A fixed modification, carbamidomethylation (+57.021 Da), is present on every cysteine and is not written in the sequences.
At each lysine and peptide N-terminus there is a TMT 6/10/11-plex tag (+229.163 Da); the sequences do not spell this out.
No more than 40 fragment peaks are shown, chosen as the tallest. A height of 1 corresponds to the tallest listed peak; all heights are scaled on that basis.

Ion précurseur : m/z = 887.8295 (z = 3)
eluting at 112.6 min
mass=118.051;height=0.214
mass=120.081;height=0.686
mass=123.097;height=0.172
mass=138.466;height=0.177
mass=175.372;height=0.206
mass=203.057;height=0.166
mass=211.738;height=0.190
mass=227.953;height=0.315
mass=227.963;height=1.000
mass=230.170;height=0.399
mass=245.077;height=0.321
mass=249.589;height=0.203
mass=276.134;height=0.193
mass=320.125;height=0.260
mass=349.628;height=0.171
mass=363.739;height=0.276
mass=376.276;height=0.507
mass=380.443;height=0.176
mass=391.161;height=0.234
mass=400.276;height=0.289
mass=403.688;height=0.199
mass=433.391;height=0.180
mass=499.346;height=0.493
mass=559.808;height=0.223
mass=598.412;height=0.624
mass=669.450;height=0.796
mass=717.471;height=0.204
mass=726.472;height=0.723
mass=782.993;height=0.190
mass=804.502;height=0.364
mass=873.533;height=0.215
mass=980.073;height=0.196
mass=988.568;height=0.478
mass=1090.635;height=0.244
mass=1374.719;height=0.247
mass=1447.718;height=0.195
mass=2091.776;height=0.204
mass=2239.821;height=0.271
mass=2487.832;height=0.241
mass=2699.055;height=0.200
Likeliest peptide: GLVVAGFDEAADVVGDLSDLLK (very high, 99%)
Mods: only the fixed ones
Matched intensity: 56%
Bonds covered: 11 of 21
Explained peaks:
- 120.081: imm(F)
- 230.170: tag ion
- 245.077: int. DE
- 276.134: int. AGF
- 320.125: int. GFD
- 376.276: y1
- 391.161: int. AGFD
- 400.276: b2
- 499.346: b3
- 598.412: b4
- 669.450: b5
- 717.471: y4
- 726.472: b6
- 804.502: y5
- 873.533: b7
- 988.568: b8
- 1374.719: b12

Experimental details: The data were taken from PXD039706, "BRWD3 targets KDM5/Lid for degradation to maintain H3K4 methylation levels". The sample is from Drosophila melanogaster. Sample details: material: embryos; time: 18-24 h after egg laying; extract: anti-HA immunoprecipitation; mixed conditions: BRWD3-HA IP and Oregon-R control IP, 3 replicates each. Proteins were proteolysed with trypsin. The fragmentation method was HCD, and the measurements were made on Orbitrap Fusion.